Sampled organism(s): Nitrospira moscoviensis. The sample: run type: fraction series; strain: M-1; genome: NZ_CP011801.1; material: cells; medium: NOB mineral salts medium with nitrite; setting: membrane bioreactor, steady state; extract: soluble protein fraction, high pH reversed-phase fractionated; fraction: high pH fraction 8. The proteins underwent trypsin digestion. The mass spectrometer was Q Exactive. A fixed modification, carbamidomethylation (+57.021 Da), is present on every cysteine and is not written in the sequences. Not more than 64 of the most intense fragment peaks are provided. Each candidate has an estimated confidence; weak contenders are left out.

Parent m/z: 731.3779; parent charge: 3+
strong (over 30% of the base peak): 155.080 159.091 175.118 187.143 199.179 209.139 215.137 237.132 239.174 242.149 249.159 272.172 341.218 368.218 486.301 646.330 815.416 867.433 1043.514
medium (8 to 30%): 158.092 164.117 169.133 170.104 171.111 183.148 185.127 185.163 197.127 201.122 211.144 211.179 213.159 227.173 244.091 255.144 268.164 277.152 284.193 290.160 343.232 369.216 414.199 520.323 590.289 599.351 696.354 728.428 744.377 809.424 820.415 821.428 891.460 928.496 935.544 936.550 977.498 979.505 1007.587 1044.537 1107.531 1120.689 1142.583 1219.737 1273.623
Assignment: HVAVIGAGDVMVDIAHW(diox)LTR
Chance of being right: 0.35
Next best: none close
Ions assigned:
158.092  y1-NH3
159.091  imm W
175.118  y1
209.139  a2
237.132  b2
242.149  internal IGA
244.091  internal AGD
290.160  b3-H2O
341.218  internal AVIG
520.323  b5
590.289  y4-NH3
744.377  y5
815.416  y6
928.496  y7
1043.514  y8
1142.583  y9
1273.623  y10